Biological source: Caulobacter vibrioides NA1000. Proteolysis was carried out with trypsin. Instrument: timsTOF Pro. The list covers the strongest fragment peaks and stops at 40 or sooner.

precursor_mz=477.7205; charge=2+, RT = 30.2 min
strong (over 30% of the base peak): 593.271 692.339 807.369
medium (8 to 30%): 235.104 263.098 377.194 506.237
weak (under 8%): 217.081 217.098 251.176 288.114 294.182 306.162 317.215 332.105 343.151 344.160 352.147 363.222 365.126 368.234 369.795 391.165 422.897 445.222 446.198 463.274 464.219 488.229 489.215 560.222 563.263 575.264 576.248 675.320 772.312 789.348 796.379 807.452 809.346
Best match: FDVSEAMR, high
Mods: none
Theoretical neutral mass: 953.4277 Da
Precursor error: -1.3 ppm
Source protein: Beta-barrel porin type 2 (CCNA_00162, A0A0H3C3X1)
Neutral mass: 953.426 Da
Specificity: one end was not made by the enzyme
Explained peaks:
* 217.081 = int SE
* 235.104 = a2
* 263.098 = b2
* 306.162 = y2
* 344.160 = b3-H2O
* 377.194 = y3
* 488.229 = y4-H2O
* 489.215 = y4-NH3
* 506.237 = y4
* 575.264 = y5-H2O
* 576.248 = y5-NH3
* 593.271 = y5
* 675.320 = y6-NH3
* 692.339 = y6
* 789.348 = y7-H2O
* 807.369 = y7